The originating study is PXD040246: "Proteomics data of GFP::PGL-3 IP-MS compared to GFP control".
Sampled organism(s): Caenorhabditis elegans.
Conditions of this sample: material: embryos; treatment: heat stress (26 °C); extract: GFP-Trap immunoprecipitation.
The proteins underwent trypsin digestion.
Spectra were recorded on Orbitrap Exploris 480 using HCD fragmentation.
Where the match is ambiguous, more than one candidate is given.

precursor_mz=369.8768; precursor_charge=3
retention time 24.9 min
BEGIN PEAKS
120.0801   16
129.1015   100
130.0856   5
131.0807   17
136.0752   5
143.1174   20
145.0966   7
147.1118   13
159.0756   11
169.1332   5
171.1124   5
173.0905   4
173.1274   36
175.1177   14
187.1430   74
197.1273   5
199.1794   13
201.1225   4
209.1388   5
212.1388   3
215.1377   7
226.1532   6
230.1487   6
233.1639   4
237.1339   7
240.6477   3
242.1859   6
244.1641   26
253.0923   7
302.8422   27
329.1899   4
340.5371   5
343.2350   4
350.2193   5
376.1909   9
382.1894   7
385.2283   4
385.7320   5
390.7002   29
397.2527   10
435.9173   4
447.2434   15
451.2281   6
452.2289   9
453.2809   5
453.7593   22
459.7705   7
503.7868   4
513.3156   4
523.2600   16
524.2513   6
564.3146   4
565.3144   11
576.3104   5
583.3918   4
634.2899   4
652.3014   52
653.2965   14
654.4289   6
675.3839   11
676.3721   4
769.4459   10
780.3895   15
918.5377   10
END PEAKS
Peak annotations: 175.12 y(1) +R | 376.19 y(3) +SN | 523.26 y(4) +F | 652.30 y(5) +E | 780.39 y(6) +K | 390.70 y(6)++ | 447.24 y(7)++ +I | 503.79 y(8)++ +L | 215.14 b(2) +TL | 634.29 y(5)-H2O | 382.19 y(6)-NH3++ | 197.13 b(2)-H2O | 187.14 a(2) | 120.08 imm F
Plausible peptides:
1. TLIKEFSNR - firm, 99%
Mods: none
Monoisotopic mass: 1106.6084 Da
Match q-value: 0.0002
Neutral mass: 1106.609 Da